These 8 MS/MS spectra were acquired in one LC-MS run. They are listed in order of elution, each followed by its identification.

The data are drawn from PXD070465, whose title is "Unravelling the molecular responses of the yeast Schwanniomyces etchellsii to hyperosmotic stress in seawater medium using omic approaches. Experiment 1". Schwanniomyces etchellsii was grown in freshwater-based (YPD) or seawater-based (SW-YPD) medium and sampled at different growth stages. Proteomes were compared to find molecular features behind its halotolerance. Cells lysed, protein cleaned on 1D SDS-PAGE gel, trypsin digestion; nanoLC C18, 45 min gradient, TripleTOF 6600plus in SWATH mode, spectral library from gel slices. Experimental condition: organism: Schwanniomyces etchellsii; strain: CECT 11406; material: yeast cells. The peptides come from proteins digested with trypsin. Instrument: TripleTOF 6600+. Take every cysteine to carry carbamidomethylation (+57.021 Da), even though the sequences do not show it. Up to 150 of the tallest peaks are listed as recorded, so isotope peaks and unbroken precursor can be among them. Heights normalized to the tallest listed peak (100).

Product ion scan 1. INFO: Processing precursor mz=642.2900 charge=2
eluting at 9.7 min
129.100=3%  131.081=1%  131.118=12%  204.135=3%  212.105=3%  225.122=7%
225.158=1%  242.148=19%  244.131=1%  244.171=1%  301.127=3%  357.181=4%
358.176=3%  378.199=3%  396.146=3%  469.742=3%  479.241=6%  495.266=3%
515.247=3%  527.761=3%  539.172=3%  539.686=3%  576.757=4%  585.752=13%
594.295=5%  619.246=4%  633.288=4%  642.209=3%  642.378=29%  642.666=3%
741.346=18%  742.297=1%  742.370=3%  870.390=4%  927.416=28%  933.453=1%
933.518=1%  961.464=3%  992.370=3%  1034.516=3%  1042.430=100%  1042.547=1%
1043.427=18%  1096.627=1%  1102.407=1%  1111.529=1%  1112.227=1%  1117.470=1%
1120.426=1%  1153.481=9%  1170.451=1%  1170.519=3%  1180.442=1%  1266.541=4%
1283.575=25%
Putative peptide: LQDGEFDTSSGK - secure
Mods: none
Molecular formula: C53H82N14O23
Precursor neutral mass: 1282.565 Da
Order not shown by the fragments: F6-D7, G11-K12
Peak assignments:
204.135 → y2
225.122 → b2-NH3
242.148 → b2
357.181 → b3
378.199 → y4
479.241 → y5
576.757 → y11-H2O++
585.752 → y11++
633.288 → parent-H2O++
741.346 → y7
870.390 → y8
927.416 → y9
1042.430 → y10
1043.427 → y10 iso1
1120.426 → b11-NH3
1153.481 → y11-NH3
1170.519 → y11
1283.575 → parent

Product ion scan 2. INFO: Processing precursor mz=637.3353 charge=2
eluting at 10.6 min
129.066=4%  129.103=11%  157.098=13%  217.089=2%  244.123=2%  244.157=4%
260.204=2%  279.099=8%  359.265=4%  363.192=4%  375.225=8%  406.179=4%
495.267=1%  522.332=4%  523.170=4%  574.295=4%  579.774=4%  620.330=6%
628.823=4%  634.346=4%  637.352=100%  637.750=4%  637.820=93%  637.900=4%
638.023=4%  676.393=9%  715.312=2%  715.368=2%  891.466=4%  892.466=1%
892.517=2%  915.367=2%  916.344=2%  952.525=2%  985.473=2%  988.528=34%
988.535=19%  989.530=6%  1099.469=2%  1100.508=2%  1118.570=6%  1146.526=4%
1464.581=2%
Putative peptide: GVEPGSATTVVEK - probable
Mods: none
Molecular formula: C54H92N14O21
Precursor neutral mass: 1272.656 Da
Order not shown by the fragments: G1-V2, G5-A7, T8-V10, V11-K13
Peak assignments:
129.103 → a2
157.098 → b2
375.225 → y3
628.823 → parent-NH3++
676.393 → y6
891.466 → y9
892.466 → y9 iso1
988.528 → y10
989.530 → y10 iso1

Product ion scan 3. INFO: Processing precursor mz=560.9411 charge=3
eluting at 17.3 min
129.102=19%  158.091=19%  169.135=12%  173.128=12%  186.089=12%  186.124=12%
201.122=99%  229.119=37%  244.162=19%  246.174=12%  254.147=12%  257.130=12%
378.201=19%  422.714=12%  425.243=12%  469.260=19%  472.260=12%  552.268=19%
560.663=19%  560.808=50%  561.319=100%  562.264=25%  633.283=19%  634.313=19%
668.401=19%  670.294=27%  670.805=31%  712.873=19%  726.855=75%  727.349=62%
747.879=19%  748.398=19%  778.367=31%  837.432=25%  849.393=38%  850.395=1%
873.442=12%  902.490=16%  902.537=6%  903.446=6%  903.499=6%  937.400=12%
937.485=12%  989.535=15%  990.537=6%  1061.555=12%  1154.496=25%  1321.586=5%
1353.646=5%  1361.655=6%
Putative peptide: DLIGKNFDDADVSGSK - probable
Mods: none
Molecular formula: C71H113N19O28
Precursor neutral mass: 1679.801 Da
Order not shown by the fragments: D1-L2, I3-K5, N6-D8, D9-V12, S13-K16
Peak assignments:
129.102 → y1-H2O
201.122 → a2
229.119 → b2
378.201 → y4
633.283 → y12-NH3++
726.855 → y14++
778.367 → y8
903.446 → b8
1154.496 → y11
1321.586 → y13-H2O

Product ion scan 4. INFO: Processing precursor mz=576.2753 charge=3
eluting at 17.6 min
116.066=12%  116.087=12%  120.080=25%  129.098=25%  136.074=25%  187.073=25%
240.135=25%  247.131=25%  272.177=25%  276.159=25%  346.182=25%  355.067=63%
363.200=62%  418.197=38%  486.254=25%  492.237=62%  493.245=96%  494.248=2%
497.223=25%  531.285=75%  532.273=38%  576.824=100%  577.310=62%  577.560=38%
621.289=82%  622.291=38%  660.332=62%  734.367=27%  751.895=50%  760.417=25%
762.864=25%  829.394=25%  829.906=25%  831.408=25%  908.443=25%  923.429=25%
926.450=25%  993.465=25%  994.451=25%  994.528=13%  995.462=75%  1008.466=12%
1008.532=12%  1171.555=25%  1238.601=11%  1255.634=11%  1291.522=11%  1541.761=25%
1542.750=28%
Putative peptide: ADIEKYTGDLEESTR - probable
Mods: none
Molecular formula: C72H115N19O30
Precursor neutral mass: 1725.804 Da
Order not shown by the fragments: A1-D2, I3-D9, S13-R15
Peak assignments:
136.074 → imm. Y
187.073 → b2
363.200 → y3
486.254 → int DIEK
492.237 → y4
497.223 → b9++
621.289 → y5
622.291 → y5 iso1
734.367 → y6
993.465 → b9

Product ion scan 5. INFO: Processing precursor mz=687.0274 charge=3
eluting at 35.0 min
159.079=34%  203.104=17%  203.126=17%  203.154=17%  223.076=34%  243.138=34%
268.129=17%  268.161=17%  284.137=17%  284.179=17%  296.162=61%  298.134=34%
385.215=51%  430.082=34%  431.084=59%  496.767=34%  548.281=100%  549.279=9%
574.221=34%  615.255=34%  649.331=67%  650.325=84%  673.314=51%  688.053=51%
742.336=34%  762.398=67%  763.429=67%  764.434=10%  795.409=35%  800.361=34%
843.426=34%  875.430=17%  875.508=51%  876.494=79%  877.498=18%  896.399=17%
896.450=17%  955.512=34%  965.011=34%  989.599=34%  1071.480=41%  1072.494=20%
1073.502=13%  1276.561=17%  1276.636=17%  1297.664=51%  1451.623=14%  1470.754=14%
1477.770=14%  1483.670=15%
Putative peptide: ELAALTENNDLLLTPFER - probable
Mods: none
Molecular formula: C91H147N23O31
Precursor neutral mass: 2058.060 Da
Order not shown by the fragments: E1-L2, L5-D10, P15-R18
Peak assignments:
243.138 → b2
296.162 → b3-H2O
385.215 → b4
548.281 → y4
649.331 → y5
875.508 → y7
1071.480 → b10
1297.664 → b12

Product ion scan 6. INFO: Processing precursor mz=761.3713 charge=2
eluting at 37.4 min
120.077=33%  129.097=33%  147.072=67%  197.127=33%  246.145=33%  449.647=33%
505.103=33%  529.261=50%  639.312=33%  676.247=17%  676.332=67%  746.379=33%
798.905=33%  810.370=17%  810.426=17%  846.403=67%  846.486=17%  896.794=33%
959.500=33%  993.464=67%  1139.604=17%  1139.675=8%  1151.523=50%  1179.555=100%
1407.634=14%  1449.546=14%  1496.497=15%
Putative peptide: MHFLFPGYWPVQ - probable
Mods: none
Molecular formula: C77H100N16O15S
Precursor neutral mass: 1520.728 Da
Order not shown by the fragments: M1-L4, P6-Y8, V11-Q12
Peak assignments:
246.145 → y2
529.261 → b4
676.332 → b5
846.403 → y7
993.464 → b8
1179.555 → b9

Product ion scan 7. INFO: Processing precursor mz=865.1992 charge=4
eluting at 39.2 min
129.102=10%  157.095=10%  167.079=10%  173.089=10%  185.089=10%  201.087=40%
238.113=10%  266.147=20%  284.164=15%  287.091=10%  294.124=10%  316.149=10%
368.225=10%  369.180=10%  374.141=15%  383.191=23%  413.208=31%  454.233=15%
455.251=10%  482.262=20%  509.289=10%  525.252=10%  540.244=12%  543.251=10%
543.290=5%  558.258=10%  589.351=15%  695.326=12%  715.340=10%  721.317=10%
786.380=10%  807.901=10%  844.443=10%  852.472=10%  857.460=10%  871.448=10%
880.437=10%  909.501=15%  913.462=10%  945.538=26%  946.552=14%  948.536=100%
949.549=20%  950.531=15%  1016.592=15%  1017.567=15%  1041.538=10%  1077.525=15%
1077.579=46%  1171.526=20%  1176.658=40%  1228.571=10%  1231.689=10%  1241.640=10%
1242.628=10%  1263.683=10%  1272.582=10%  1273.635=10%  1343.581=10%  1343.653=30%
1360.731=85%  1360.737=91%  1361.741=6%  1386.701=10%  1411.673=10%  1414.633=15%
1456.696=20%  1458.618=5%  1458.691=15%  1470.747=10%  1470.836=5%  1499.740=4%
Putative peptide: AEVSLAALTAYEHIASGNDLAPSVEPYVVELTK - probable
Mods: none
Molecular formula: C155H245N37O52
Precursor neutral mass: 3456.768 Da
Order not shown by the fragments: A1-E2, V3-A10, Y11-A21, P26-V28, V29-K33
Peak assignments:
129.102 → y1-H2O
201.087 → b2
316.149 → int EVS
369.180 → b4-H2O
482.262 → b5-H2O
589.351 → y5
844.443 → y23+++
909.501 → b10-H2O
948.536 → y8
1077.579 → y9
1176.658 → y10
1263.683 → y11
1343.653 → y25-NH3++
1360.737 → y12
1361.741 → y12 iso1
1470.747 → y28-H2O++

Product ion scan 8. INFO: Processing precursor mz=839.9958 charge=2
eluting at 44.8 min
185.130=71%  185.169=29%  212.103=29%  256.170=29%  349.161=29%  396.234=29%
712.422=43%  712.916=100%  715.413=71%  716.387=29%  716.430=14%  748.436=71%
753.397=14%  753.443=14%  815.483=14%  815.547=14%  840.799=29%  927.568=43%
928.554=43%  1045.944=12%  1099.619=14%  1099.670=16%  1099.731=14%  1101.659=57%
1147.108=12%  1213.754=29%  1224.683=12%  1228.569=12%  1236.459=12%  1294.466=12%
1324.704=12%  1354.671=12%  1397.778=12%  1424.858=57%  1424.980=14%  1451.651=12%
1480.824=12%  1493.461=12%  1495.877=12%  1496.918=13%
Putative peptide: AIAPNLTALVGELIGAR - probable
Mods: none
Molecular formula: C75H131N21O22
Precursor neutral mass: 1677.977 Da
Order not shown by the fragments: A1-I2, P4-A8, L9-V10, G11-R17
Peak assignments:
185.130 → b2
256.170 → b3
712.422 → y14++
715.413 → y7
927.568 → y9